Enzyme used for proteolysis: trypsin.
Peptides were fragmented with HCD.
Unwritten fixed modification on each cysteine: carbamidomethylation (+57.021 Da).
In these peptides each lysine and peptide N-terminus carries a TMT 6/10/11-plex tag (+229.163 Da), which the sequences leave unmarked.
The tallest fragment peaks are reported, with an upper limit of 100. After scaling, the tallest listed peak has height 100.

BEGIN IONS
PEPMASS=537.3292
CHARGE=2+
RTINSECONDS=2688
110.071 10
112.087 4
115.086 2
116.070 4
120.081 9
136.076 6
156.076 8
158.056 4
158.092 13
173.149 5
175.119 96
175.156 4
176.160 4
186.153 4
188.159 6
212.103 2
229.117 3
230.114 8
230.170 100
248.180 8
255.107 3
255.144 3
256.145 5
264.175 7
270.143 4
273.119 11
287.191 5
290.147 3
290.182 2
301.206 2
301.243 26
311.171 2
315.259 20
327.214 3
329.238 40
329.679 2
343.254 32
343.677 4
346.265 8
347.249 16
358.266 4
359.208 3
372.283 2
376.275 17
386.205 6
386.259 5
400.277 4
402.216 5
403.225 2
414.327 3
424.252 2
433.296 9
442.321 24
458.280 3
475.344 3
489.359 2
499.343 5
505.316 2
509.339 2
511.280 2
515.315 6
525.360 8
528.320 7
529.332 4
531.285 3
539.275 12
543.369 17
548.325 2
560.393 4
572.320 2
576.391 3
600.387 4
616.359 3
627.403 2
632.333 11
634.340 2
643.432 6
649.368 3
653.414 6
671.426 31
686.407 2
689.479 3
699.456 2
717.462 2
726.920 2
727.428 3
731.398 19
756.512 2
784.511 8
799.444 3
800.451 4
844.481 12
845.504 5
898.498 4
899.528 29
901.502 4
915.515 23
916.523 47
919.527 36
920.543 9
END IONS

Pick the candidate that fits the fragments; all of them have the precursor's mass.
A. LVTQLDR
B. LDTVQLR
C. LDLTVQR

The answer is LVTQLDR, option A. Matching the b and y ions to the spectrum gives 12 for A, 5 for B and 5 for C.

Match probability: 99%
Identified fragments:
* 230.170 = tag ion
* 175.119 = y1
* 343.254 = b1
* 671.426 = b4
* 899.528 = b6
* 442.321 = b2
* 315.259 = a1
* 731.398 = y6
* 543.369 = b3
* 158.092 = y1-NH3
* 273.119 = y2-NH3
* 632.333 = y5
* 525.360 = b3-H2O
* 784.511 = b5
* 528.320 = p-H2O^2
* 653.414 = b4-H2O
* 643.432 = a4
* 386.205 = y3-NH3
* 112.087 = imm(R-NH3)
* 531.285 = y4
* 290.147 = y2
* 414.327 = a2
* 403.225 = y3
* 756.512 = a5